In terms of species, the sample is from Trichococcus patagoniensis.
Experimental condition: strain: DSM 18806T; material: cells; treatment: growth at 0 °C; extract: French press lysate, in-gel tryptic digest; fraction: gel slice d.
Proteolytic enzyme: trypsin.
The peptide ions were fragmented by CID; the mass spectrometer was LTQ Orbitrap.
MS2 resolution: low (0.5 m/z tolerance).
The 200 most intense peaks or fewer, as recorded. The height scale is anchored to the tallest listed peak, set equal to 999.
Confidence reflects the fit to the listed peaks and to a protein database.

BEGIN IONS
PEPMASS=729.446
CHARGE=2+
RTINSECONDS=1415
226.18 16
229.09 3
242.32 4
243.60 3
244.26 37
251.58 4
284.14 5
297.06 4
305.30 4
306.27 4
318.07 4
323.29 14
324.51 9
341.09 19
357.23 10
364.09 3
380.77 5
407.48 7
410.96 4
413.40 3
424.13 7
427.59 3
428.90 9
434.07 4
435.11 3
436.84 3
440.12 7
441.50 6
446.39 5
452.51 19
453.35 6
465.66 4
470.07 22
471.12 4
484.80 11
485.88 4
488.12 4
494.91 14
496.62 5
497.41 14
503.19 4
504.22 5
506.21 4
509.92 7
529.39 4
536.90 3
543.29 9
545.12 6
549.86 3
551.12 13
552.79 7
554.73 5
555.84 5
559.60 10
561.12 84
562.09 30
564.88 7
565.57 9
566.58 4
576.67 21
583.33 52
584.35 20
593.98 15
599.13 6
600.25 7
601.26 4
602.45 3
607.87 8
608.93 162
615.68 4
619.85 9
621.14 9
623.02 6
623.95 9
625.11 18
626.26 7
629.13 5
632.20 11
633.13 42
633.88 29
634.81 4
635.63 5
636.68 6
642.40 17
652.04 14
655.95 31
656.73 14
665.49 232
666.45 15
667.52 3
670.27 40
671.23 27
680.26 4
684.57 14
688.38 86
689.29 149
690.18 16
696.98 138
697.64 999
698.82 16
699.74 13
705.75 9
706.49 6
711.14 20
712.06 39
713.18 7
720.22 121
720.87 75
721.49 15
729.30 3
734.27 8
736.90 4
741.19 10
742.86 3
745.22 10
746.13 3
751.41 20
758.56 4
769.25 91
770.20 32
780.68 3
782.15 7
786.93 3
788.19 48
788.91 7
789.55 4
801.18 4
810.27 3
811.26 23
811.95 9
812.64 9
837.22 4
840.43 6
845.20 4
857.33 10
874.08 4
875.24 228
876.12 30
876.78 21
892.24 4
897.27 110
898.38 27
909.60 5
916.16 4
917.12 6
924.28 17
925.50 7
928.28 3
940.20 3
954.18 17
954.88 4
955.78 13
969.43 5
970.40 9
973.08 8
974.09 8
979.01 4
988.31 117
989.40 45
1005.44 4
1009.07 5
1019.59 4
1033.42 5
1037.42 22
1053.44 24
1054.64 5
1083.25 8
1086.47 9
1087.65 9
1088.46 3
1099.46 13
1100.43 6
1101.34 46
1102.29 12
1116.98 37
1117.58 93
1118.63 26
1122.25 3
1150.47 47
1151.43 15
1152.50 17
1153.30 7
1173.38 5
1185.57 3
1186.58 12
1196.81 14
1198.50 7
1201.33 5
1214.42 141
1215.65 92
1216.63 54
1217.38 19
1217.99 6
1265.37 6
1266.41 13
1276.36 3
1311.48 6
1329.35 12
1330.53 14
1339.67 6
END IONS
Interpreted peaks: 665.49 -> y12 2+, 875.24 -> y8, 608.93 -> y11 2+, 689.29 -> y6, 1214.42 -> b11, 720.22 -> precursor-H2O 2+, 988.31 -> y9, 897.27 -> b8, 1117.58 -> y10, 769.25 -> b7, 561.12 -> y5, 583.33 -> b5, 788.19 -> y7, 1101.34 -> b10, 989.40 -> y9 isotope, 670.27 -> b6, 562.09 -> y5 isotope, 876.12 -> y8 isotope, 898.38 -> b8 isotope, 1118.63 -> y10 isotope, 470.07 -> b4, 584.35 -> b5 isotope, 690.18 -> y6 isotope, 1102.29 -> b10 isotope, 471.12 -> b4 isotope
Match: KLVELSVKGM(+15.99)LPK
Reliability: very strong
Formula: C66H120N16O18S | Calculated mass: 1456.8687 Da | Backbone bonds with an ion: 10 of 12 | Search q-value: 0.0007 | Protein: Large ribosomal subunit protein uL13 (rplM, A0A2T5IHD5) | Organism: Trichococcus patagoniensis | Measured neutral mass: 1456.877 Da | Residues the ladder does not order: G9-M10, P12-K13